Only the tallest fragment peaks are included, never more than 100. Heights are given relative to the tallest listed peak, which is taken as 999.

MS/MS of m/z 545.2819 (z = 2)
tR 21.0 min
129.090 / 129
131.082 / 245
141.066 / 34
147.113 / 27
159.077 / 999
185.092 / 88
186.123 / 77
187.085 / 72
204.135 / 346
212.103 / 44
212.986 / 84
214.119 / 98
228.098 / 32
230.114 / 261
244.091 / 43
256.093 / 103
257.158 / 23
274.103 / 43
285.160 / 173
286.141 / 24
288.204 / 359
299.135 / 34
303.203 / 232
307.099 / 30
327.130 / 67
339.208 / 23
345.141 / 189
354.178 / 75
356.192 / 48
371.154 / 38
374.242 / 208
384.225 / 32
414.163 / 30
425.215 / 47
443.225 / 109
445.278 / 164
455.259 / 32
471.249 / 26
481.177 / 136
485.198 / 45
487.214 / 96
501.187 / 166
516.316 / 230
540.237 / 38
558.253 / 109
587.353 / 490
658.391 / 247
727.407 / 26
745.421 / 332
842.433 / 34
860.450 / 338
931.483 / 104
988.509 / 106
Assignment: TGADSAAAAAVGK
ID confidence: secure, 99%
PTMs: none
Chemical formula: C44H76N14O18
Explained intensity: 72%
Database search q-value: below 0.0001
Protein's organism: Brucella abortus
Order not fixed by the main ion series: none
What each peak is: 147.113 is y1, 204.135 is y2, 303.203 is y3, 374.242 is y4, 445.278 is y5, 516.316 is y6, 587.353 is y7, 658.391 is y8, 745.421 is y9, 860.450 is y10, 931.483 is y11, 988.509 is y12, 159.077 is b2, 230.114 is b3, 345.141 is b4, 186.123 is y2-H2O, 727.407 is y9-H2O, 842.433 is y10-H2O, 141.066 is b2-H2O, 212.103 is b3-H2O, 327.130 is b4-H2O, 414.163 is b5-H2O, 485.198 is b6-H2O, 131.082 is a2, 214.119 is int(AAA), 244.091 is int(GAD), 256.093 is int(ADS-H2O), 274.103 is int(ADS)

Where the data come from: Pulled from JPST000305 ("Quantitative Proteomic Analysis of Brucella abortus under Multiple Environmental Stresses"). The sample was sourced from Brucella abortus. Conditions of this sample: strain: 104-M; material: cells. Digested with trypsin. Spectra were acquired on Q Exactive.